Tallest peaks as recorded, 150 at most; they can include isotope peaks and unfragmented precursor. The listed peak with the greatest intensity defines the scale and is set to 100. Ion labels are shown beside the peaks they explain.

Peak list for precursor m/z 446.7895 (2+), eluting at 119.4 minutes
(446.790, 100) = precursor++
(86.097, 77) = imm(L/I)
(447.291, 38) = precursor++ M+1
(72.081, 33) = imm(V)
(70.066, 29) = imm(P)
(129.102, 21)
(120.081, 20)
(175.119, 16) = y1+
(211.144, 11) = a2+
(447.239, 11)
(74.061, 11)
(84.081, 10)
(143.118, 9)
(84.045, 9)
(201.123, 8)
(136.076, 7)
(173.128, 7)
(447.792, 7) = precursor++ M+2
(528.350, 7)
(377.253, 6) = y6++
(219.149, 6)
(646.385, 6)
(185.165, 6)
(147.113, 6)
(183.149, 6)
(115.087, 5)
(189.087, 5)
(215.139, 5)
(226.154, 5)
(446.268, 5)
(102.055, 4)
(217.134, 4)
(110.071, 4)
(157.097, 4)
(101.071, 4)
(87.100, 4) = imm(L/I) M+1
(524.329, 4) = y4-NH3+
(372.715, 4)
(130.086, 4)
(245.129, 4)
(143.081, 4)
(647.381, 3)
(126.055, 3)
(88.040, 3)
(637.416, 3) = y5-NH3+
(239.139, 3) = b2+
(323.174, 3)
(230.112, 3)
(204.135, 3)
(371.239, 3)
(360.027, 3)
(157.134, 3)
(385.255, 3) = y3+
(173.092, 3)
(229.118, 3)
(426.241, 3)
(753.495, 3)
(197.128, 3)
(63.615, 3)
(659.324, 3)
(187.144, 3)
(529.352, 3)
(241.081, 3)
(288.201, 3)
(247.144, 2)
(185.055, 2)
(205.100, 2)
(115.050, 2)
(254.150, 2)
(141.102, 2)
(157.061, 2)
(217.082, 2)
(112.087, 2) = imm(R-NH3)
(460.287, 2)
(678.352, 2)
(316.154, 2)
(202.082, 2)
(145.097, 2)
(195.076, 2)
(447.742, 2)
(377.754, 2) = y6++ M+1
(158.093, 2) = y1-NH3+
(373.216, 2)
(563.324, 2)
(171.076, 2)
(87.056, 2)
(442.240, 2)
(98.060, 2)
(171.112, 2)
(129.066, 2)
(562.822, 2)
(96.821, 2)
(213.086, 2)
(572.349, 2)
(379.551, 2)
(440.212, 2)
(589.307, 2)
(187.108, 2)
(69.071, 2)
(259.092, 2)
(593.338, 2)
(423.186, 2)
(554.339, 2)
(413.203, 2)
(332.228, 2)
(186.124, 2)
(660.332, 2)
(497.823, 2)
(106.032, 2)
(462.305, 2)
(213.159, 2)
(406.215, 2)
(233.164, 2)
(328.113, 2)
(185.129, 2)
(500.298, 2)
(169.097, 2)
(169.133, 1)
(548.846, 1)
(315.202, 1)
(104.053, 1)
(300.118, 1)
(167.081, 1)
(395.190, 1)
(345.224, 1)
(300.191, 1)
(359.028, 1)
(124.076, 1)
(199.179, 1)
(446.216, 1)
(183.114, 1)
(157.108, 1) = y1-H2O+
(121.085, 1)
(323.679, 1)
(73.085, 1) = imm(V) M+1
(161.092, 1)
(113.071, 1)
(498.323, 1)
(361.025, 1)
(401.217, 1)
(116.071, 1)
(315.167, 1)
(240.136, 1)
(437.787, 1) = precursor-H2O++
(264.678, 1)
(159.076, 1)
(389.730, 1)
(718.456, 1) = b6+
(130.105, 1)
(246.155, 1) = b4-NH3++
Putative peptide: [Acetyl]-PVIRLPR [probable, 85%]; else other [unlikely, 15%]
Precursor mass error: -1.1 ppm; Cleavages seen: 4 of 6; Residues the ladder does not order: I3-R4, L5-P6

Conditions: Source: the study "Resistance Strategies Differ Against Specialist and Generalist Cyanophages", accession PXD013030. Sample details: organism: Synechococcus; treatment: cyanophage infection. The enzyme used for digestion was trypsin. How were the spectra acquired? On Q Exactive, using HCD.